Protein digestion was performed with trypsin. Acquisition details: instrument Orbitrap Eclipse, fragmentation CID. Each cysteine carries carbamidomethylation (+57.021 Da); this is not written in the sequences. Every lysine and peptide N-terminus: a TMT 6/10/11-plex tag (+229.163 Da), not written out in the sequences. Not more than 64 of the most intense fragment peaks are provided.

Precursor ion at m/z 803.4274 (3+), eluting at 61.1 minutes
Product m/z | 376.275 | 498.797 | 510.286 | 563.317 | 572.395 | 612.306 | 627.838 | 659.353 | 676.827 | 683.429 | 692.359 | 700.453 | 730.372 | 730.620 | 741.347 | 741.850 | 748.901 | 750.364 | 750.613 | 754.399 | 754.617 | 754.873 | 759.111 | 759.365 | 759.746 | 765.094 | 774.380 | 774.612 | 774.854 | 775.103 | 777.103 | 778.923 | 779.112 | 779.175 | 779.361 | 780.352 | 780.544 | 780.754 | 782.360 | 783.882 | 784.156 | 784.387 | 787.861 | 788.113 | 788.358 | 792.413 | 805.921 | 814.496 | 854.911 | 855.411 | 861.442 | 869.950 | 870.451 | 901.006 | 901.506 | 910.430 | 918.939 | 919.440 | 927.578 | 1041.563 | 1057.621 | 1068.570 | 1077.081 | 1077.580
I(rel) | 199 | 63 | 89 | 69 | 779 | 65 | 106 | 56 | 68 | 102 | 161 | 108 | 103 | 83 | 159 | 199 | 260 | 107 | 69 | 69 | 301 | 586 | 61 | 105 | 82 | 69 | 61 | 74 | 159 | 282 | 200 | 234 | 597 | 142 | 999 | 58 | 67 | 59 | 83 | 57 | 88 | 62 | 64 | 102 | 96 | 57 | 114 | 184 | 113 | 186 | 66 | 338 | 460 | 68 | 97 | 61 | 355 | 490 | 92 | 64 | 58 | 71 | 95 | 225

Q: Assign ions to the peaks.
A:
376.275 y1
572.395 y3
700.453 y4
814.496 y5
927.578 y6
901.006 y11^2
612.306 b6^2
676.827 b7^2
741.347 b8^2
854.911 b10^2
918.939 b11^2
683.429 y4-17
510.286 b3-98
498.797 b5-98^2
563.317 b6-98^2
627.838 b7-98^2
692.359 b8-98^2
748.901 b9-98^2
805.921 b10-98^2
869.950 b11-98^2
910.430 b11-17^2
741.850 b8^2+i
855.411 b10^2+i
870.451 b11-98^2+i
901.506 y11^2+i
919.440 b11^2+i

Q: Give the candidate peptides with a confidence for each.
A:
#1 PNS(ph)KEEEEINQPVK (confidence 0.99)

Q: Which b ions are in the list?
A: b6, b7, b8, b10 and b11.

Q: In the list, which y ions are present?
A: y1, y3, y4, y5, y6 and y11.